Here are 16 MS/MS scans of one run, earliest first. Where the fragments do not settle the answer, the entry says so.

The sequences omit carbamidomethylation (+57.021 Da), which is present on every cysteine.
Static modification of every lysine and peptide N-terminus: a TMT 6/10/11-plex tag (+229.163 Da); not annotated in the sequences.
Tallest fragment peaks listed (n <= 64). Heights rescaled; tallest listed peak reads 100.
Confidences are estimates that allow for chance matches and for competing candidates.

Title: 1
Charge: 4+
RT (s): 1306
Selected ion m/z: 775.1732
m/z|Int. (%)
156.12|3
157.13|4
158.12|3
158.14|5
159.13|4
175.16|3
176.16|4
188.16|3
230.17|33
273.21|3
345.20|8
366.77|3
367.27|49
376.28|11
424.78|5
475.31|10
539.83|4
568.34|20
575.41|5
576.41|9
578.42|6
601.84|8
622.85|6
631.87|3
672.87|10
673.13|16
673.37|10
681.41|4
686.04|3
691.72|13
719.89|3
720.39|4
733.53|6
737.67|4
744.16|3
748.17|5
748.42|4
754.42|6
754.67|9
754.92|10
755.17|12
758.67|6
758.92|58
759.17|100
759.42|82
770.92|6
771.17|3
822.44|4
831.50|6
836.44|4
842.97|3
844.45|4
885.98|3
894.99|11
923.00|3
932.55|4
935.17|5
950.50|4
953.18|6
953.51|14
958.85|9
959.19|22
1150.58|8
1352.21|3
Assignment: DKEEQRPSNEVTM(+15.99)ETDKK via the M+1 peak
Confidence: 0.98
Formula: C119[13C]16H226N30[15N]4O45S
Labelled peaks: y1 = 376.28, y2 = 733.53, y2^2 = 367.27, y3^2 = 424.78, y4^2 = 475.31, y5^2 = 539.83, b1 = 345.20, b3 = 831.50, b6^2 = 622.85, b10^2 = 836.44, precursor-CH4SO^4 = 758.92, whole tag = 230.17, precursor-CH4SO^4 M+1 = 759.17, precursor-CH4SO^4 M+2 = 759.42

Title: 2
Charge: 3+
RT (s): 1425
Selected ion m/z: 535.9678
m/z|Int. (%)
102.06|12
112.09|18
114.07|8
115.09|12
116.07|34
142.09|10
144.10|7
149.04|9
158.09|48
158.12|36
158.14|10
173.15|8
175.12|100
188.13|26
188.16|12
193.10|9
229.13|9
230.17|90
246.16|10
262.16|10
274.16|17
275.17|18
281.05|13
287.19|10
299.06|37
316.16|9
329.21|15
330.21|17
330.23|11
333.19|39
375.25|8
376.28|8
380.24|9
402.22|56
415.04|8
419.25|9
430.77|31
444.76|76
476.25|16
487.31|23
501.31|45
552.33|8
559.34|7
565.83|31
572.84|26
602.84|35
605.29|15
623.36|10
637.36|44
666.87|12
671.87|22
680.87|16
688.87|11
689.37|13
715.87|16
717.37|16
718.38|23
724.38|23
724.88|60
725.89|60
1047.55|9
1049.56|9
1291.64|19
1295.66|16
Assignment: GDKEIEE(+14.02)SAR
Confidence: 0.90
Formula: C62[13C]8H118N16[15N]2O24
Labelled peaks: y1 = 175.12, y2 = 246.16, y3 = 333.19, y4 = 476.25, y5 = 605.29, y6 = 718.38, y8^2 = 602.84, b1 = 287.19, b2 = 402.22, b3^2 = 380.24, b4^2 = 444.76, b5^2 = 501.31, b6^2 = 565.83, b7^2 = 637.36, b8^2 = 680.87, y1-NH3 = 158.09, y2-NH3 = 229.13, y3-NH3 = 316.16, b8-H2O^2 = 671.87, KE internal = 487.31, Imm-E = 102.06, Imm-R-NH3 = 112.09, whole tag = 230.17

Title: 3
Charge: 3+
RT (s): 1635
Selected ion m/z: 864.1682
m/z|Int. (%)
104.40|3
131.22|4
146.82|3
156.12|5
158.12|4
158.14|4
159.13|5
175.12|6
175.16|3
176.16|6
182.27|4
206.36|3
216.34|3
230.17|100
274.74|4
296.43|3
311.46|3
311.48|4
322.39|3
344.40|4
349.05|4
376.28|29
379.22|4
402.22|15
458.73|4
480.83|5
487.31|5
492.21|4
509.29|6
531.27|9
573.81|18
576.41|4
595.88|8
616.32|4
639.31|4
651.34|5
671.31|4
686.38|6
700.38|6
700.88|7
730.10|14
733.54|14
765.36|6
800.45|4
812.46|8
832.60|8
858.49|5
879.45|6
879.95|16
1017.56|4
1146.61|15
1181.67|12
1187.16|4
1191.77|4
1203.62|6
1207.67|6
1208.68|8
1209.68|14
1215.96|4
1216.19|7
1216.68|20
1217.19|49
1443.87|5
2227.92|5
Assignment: GDEKEEGPVTEQVKK via the M+1 peak
Confidence: 0.99
Formula: C102[13C]16H197N23[15N]4O36
Labelled peaks: y1 = 376.28, y2 = 733.54, y3 = 832.60, y4^2 = 480.83, y6^2 = 595.88, y13^3 = 730.10, b2 = 402.22, b3 = 531.27, b5 = 1017.56, b5^2 = 509.29, b6 = 1146.61, b6^2 = 573.81, b7 = 1203.62, b9^2 = 700.38, b12^2 = 879.45, whole tag = 230.17, b9^2 M+1 = 700.88, b12^2 M+1 = 879.95

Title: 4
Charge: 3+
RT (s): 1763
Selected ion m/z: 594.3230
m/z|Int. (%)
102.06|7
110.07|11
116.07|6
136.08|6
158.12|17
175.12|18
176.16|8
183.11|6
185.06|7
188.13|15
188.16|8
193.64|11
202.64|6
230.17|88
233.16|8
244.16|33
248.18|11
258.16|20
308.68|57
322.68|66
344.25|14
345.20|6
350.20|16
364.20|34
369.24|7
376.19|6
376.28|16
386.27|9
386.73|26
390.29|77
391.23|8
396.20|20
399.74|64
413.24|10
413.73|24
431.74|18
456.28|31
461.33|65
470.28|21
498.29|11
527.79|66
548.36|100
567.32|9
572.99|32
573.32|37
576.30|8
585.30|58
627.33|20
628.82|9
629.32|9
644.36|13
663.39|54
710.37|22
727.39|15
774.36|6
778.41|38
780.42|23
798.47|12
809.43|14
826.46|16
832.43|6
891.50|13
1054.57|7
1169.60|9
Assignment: unknown

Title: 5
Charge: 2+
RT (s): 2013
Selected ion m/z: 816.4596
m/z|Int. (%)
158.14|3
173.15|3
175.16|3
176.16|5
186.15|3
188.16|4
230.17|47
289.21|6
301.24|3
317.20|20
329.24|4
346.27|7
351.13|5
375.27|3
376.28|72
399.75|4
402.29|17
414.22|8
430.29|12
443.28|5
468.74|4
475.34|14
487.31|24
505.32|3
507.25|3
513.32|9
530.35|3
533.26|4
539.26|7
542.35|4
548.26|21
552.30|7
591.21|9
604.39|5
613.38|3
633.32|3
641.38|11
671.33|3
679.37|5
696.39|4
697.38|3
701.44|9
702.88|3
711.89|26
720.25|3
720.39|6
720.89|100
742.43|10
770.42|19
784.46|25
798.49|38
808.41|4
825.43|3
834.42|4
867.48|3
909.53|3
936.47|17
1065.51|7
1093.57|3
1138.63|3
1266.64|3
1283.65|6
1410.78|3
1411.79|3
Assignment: SIM(+15.99)QEPPEVK
Confidence: 0.99
Formula: C66[13C]8H124N14[15N]2O22S
Labelled peaks: y1 = 376.28, y2 = 475.34, y3 = 604.39, y4 = 701.44, y5 = 798.49, y5^2 = 399.75, b1 = 317.20, b2 = 430.29, b5 = 834.42, y6-H2O = 909.53, y8-CH4SO = 1138.63, b3-CH4SO = 513.32, b4-CH4SO = 641.38, b5-CH4SO = 770.42, b6-CH4SO = 867.48, b8-CH4SO = 1093.57, a1 = 289.21, a2 = 402.29, precursor-CH4SO^2 = 784.46, whole tag = 230.17

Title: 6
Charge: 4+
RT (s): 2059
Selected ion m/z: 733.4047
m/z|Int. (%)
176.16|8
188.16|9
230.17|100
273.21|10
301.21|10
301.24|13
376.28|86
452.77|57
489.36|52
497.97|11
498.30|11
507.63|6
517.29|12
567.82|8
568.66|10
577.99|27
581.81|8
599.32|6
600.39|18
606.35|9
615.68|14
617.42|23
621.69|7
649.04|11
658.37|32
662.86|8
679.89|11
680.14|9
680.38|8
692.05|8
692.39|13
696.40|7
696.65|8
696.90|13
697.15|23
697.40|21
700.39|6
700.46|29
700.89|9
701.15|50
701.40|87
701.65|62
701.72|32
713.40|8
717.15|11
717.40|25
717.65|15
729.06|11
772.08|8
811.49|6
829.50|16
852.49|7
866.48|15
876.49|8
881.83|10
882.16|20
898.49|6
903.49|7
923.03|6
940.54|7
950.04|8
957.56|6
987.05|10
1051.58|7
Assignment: AMKDEEKM(+31.99)EILEM(+15.99)QLK
Confidence: 0.35
Labelled peaks: y1 = 376.28, y2 = 489.36, y3 = 617.42, b1 = 301.21, b4^2 = 452.77, b5^2 = 517.29, b6^2 = 581.81, y3-NH3 = 600.39, y4-CH4SO = 700.46, y5-CH4SO = 829.50, y10-NH3^2 = 876.49, a1 = 273.21, precursor-CH4SO^4 = 717.40, whole tag = 230.17, precursor-CH4SO^4 M+1 = 717.65

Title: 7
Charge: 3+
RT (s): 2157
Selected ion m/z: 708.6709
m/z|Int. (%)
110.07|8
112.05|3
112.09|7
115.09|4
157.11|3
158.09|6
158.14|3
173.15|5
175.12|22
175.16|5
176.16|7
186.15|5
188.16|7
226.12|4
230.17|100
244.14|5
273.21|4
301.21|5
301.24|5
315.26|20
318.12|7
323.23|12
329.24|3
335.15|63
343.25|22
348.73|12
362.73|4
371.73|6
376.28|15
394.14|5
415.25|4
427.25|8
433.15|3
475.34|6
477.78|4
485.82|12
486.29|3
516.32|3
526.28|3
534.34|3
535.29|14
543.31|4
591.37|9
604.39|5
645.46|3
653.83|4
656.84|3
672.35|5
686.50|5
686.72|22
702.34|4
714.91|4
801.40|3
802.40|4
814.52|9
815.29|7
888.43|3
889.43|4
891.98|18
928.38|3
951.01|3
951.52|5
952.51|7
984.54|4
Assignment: VKEFCENLSADCR with a calcium ion in place of two protons (+37.947 Da) (unlocalised)
Confidence: 0.90
Labelled peaks: y1 = 175.12, y2 = 335.15, b1 = 329.24, b2 = 686.50, b3^2 = 427.25, b7^2 = 702.34, b9^2 = 802.40, y1-H2O = 157.11, y1-NH3 = 158.09, y2-NH3 = 318.12, y3-NH3 = 433.15, a1 = 301.24, Imm-R-NH3 = 112.09, whole tag = 230.17

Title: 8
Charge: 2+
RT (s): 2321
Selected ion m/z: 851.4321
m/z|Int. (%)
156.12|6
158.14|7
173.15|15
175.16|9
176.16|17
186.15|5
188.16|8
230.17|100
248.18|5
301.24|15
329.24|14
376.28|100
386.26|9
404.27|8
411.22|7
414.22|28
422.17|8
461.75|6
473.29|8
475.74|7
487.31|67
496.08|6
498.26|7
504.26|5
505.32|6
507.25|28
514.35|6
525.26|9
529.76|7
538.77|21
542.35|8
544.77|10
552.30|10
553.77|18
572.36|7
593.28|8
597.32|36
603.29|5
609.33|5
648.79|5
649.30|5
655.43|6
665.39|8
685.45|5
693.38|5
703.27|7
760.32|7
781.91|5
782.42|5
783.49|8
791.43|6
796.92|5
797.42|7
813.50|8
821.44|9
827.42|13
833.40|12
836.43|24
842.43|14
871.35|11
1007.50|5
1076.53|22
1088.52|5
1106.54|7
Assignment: VGSVLQEGCEK with a calcium ion in place of two protons (+37.947 Da); the site is not settled
Confidence: 0.90
Labelled peaks: y1 = 376.28, y4 = 760.32, b1 = 329.24, b2 = 386.26, b3 = 473.29, b4 = 572.36, b5 = 685.45, b6 = 813.50, y2-H2O = 525.26, y5-H2O = 871.35, a1 = 301.24, precursor-H2O^2 = 842.43, whole tag = 230.17

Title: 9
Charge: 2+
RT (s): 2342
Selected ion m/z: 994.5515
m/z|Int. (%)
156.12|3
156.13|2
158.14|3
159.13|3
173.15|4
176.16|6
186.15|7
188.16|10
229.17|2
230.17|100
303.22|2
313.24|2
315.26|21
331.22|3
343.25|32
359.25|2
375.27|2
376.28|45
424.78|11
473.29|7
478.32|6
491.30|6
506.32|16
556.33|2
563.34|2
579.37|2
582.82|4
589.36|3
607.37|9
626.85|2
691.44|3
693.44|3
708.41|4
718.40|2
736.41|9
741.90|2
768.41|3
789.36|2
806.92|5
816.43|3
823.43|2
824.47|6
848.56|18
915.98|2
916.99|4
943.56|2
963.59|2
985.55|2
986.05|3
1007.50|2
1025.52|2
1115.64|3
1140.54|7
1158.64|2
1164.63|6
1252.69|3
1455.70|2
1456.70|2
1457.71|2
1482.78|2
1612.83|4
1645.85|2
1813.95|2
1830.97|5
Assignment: LYTEAW(+31.99)DKDK
Confidence: 0.90
Formula: C82[13C]12H145N16[15N]3O27
Labelled peaks: y1 = 376.28, y2 = 491.30, y3 = 848.56, y4 = 963.59, y6 = 1252.69, y6^2 = 626.85, y8 = 1482.78, y8^2 = 741.90, y9 = 1645.85, y9^2 = 823.43, b1 = 343.25, b2 = 506.32, b3 = 607.37, b4 = 736.41, b6 = 1025.52, b7 = 1140.54, b9 = 1612.83, b9^2 = 806.92, y1-NH3 = 359.25, y2-H2O = 473.29, y5-NH3 = 1164.63, y5-NH3^2 = 582.82, b3-H2O = 589.36, b4-H2O = 718.40, b6-H2O = 1007.50, a1 = 315.26, a2 = 478.32, a3 = 579.37, a4 = 708.41, precursor-H2O^2 = 985.55, precursor-NH3^2 = 986.05, whole tag = 230.17

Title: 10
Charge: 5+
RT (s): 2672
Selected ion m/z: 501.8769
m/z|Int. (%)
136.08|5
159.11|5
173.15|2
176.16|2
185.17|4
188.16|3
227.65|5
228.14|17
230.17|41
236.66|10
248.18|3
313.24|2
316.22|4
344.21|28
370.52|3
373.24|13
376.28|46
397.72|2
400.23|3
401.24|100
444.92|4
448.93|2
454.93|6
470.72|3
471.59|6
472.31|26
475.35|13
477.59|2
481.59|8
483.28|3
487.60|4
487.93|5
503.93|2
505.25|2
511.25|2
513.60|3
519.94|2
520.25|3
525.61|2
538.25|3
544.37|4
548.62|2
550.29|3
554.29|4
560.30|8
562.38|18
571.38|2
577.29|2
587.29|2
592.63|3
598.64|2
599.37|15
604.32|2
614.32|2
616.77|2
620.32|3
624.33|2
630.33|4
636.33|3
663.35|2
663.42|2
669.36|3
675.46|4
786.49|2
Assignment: NGVVLDSNDKYEISVK with a calcium ion in place of two protons (+37.947 Da) (unlocalised)
Confidence: 0.90
Labelled peaks: y1 = 376.28, y2 = 475.35, y3 = 562.38, y4 = 675.46, y10^3 = 560.30, y11^3 = 598.64, y12^3 = 636.33, y13^3 = 669.36, b1 = 344.21, b2 = 401.24, b4 = 599.37, y3-H2O = 544.37, y5-H2O = 786.49, b3-NH3 = 483.28, a1 = 316.22, a2 = 373.24, a3 = 472.31, a4 = 571.38, Imm-Y = 136.08, whole tag = 230.17

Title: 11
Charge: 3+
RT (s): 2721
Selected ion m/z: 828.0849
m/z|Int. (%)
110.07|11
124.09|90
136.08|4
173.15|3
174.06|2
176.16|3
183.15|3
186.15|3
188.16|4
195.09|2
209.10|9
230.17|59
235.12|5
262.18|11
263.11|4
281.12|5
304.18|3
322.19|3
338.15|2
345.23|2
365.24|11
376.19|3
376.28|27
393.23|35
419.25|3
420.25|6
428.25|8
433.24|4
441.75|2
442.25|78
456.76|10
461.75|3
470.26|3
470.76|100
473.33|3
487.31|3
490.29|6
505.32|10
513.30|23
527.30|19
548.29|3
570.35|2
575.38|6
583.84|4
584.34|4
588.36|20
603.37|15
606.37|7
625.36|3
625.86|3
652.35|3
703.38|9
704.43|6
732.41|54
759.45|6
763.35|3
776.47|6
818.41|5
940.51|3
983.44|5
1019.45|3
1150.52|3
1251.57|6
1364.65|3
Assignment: ETE(+14.02)CYGLSSLADHGITEK
Confidence: 0.35
Not ruled out: E(+14.02)TECYGLSSLADHGITEK 0.05
Labelled peaks, taking the likeliest candidate: y1 = 376.28, y2 = 505.32, y3 = 606.37, y5 = 776.47, b4 = 763.35, b6 = 983.44, y2-H2O = 487.31, y3-H2O = 588.36, y5-NH3 = 759.45, b2-H2O = 442.25, Imm-H = 110.07, Imm-Y = 136.08, whole tag = 230.17

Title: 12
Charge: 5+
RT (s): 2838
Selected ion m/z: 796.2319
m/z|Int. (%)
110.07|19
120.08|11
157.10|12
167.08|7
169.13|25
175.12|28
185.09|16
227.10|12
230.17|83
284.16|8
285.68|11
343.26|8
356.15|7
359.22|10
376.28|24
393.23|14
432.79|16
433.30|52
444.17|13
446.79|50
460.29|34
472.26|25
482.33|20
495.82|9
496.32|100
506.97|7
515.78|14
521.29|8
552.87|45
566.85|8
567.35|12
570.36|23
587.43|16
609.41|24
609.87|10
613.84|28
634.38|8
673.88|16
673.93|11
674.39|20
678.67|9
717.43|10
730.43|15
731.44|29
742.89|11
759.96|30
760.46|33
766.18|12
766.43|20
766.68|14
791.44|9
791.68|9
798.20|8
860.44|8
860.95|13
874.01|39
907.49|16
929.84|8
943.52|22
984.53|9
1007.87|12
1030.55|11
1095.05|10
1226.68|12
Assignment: KPAHVILEDGIDPVPSSGDSFEPVSPEFHGK via the M+2 peak
Confidence: 0.99
Formula: C172[13C]12H283N40[15N]3O54
Labelled peaks: y1 = 376.28, y2 = 433.30, y3 = 570.36, y3^2 = 285.68, y4 = 717.43, y4^2 = 359.22, y6 = 943.52, y6^2 = 472.26, y7 = 1030.55, y7^2 = 515.78, y9 = 1226.68, y9^2 = 613.84, b1 = 587.43, b4^2 = 446.79, b5^2 = 496.32, b6^2 = 552.87, b7^2 = 609.41, b8^2 = 673.93, b9^2 = 731.44, b10^2 = 759.96, b10^3 = 506.97, b12^2 = 874.01, y11-H2O^2 = 742.89, PS-CO internal = 157.10, PS-H2O internal = 167.08, PS internal = 185.09, EP internal = 227.10, VPS internal = 284.16, PSSGD internal = 444.17, Imm-H = 110.07, Imm-F = 120.08, whole tag = 230.17, b10^2 M+1 = 760.46

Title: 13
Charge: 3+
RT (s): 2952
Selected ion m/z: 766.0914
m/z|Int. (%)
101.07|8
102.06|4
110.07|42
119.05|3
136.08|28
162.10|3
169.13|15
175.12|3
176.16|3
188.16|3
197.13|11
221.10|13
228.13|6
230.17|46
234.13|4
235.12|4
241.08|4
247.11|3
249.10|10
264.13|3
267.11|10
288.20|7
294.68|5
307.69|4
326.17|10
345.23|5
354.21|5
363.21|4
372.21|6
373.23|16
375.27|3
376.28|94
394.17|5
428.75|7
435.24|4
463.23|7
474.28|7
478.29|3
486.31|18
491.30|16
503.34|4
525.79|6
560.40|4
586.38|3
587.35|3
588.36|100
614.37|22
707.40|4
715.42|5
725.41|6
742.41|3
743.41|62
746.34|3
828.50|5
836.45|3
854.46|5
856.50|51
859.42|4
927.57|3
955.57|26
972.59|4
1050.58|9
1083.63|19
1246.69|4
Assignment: E(+14.02)LQELVQYPVEHPDK
Confidence: 0.90
Formula: C99[13C]8H168N22[15N]2O31
Labelled peaks: y1 = 376.28, y2 = 491.30, y3 = 588.36, y3^2 = 294.68, y4 = 725.41, y4^2 = 363.21, y5 = 854.46, y7 = 1050.58, y7^2 = 525.79, b1 = 373.23, b2 = 486.31, b3 = 614.37, b4 = 743.41, b5 = 856.50, b6 = 955.57, b7 = 1083.63, b8 = 1246.69, y2-NH3 = 474.28, y4-H2O = 707.40, y4-H2O^2 = 354.21, y5-H2O = 836.45, a1 = 345.23, a3 = 586.38, a4 = 715.42, a5 = 828.50, a6 = 927.57, PV-CO internal = 169.13, PV internal = 197.13, VQ internal = 228.13, HP internal = 235.12, EH-H2O internal = 249.10, EH internal = 267.11, PVE internal = 326.17, PVEH internal = 463.23, Imm-Q = 101.07, Imm-E = 102.06, Imm-H = 110.07, Imm-Y = 136.08, whole tag = 230.17

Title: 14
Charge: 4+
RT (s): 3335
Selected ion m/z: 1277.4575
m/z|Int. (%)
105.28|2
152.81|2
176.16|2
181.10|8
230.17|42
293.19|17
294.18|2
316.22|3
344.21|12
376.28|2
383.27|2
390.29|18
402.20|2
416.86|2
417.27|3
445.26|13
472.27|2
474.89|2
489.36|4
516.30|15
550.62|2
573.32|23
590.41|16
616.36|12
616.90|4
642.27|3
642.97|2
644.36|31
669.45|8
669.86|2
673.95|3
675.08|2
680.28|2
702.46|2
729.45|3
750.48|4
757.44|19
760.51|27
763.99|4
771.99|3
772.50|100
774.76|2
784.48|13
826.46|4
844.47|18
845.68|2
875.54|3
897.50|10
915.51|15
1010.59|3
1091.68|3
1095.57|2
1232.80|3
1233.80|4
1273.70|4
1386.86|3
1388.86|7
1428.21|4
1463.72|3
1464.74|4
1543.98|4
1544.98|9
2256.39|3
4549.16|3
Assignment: no peptide assigned

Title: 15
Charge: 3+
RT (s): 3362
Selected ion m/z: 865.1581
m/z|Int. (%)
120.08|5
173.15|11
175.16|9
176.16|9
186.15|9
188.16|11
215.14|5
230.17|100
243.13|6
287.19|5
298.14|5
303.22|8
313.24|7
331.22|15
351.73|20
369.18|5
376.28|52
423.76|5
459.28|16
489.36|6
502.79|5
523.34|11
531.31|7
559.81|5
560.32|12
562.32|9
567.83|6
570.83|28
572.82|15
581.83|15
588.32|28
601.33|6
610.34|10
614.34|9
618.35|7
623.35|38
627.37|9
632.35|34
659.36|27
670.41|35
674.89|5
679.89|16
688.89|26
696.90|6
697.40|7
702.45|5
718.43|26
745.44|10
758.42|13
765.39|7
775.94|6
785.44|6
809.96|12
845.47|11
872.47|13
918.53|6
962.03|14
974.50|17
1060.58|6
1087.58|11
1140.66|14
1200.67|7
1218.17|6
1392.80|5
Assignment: TQEAVSELIYKSDFFK via the M+1 peak
Confidence: 0.99
Formula: C112[13C]12H193N22[15N]3O34
Labelled peaks: y1 = 376.28, y2 = 523.34, y3 = 670.41, y4 = 785.44, y5 = 872.47, y7 = 1392.80, y7^2 = 696.90, b1 = 331.22, b2 = 459.28, b3 = 588.32, b4 = 659.36, b5 = 758.42, b6 = 845.47, b7 = 974.50, b8 = 1087.58, b9 = 1200.67, b13^2 = 962.03, a1 = 303.22, a3 = 560.32, Imm-F = 120.08, whole tag = 230.17, y7^2 M+1 = 697.40

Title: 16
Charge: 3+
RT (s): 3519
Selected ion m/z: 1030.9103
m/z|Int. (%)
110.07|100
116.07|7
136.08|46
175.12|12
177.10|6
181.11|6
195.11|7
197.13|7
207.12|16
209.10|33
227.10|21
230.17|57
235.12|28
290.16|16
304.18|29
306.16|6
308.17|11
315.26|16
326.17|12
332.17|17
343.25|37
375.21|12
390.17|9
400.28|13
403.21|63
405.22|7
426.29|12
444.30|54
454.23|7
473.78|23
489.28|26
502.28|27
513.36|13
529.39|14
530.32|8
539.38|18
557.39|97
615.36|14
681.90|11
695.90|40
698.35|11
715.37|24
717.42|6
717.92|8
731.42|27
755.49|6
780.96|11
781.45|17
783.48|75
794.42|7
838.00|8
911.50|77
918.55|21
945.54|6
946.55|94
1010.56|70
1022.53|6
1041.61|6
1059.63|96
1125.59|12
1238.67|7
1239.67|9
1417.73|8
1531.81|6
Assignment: not identified

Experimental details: This sample is of Mus musculus origin. Sample details: strain: C57BL/6 background; material: tibialis anterior muscle; health: mixed: healthy and Duchenne muscular dystrophy models; time: 16 weeks of age; multiplexed genotypes: wild type, mdx, mdx52 (3 mice each); fraction: IEF fraction 59. Protease for the digest: trypsin. MS/MS on Q Exactive, fragmentation by HCD.